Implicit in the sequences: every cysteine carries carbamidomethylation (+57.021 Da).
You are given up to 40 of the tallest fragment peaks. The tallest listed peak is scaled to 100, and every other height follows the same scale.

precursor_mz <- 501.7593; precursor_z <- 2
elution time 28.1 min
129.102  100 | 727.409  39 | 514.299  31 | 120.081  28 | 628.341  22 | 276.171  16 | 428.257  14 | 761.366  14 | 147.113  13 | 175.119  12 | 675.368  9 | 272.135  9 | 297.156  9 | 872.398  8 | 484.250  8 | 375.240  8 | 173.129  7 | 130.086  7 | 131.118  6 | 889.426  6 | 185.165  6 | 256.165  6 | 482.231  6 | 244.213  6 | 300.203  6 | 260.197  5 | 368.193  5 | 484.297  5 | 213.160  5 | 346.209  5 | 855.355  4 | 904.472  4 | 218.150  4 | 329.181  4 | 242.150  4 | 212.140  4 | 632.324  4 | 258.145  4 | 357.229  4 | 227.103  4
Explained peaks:
147.11: y_1
632.32: y_5
761.37: y_6
889.43: y_7
242.15: b_2
129.10: y_1-H2O
130.09: y_1-NH3
258.15: y_2-H2O
872.40: y_7-NH3
Assignment: IQELNEEK
Assignment confidence: 0.90
Modified residues: none
Monoisotopic mass: 1001.5029 Da
Explained intensity: 35%
Measured neutral mass: 1001.504 Da
Apparently also in the isolation window: FKVNPAQAK (2+, m/z 501.79): y_2 218.15, b_2 276.17, y_3 346.21, b_3 375.24, y_5 514.30, y_6 628.34, y_7 727.41

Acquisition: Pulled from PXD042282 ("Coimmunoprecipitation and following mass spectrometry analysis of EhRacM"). Organism of origin: Entamoeba histolytica HM-1:IMSS. Proteolysis was carried out with trypsin. Run on Orbitrap Fusion Lumos.